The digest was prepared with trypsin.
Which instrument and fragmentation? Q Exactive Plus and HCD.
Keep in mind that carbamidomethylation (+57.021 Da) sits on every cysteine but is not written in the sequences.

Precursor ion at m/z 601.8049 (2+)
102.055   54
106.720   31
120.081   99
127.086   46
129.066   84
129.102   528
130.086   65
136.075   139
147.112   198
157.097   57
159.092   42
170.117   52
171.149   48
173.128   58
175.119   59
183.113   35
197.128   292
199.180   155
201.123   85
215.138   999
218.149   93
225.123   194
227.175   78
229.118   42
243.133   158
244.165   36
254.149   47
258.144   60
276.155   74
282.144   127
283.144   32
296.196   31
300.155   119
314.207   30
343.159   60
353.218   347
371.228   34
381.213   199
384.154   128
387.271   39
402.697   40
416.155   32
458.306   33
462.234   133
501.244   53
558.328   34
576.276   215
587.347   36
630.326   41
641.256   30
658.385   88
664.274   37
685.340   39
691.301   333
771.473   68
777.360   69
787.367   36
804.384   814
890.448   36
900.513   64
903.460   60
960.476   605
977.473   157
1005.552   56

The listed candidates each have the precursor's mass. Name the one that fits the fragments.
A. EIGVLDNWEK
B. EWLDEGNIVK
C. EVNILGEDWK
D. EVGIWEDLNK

A, EIGVLDNWEK. b and y ions that find a matching peak: 11 for A, 1 for B, 3 for C and 4 for D.

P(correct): 99%
Annotation:
| m/z | ion |
|---|---|
| 102.055 | a1 |
| 129.102 | y1-18 |
| 130.086 | y1-17 |
| 147.112 | y1 |
| 157.097 | internal GV |
| 159.092 | imm(W) |
| 201.123 | internal LD-28 |
| 215.138 | a2 |
| 225.123 | b2-18 |
| 229.118 | internal LD |
| 243.133 | b2 |
| 258.144 | y2-18 |
| 276.155 | y2 |
| 282.144 | b3-18 |
| 300.155 | b3 |
| 343.159 | internal LDN |
| 381.213 | b4-18 |
| 402.697 | y6^2+ |
| 416.155 | internal DNW |
| 462.234 | y3 |
| 576.276 | y4 |
| 691.301 | y5 |
| 787.367 | y6-17 |
| 804.384 | y6 |
| 903.460 | y7 |
| 960.476 | y8 |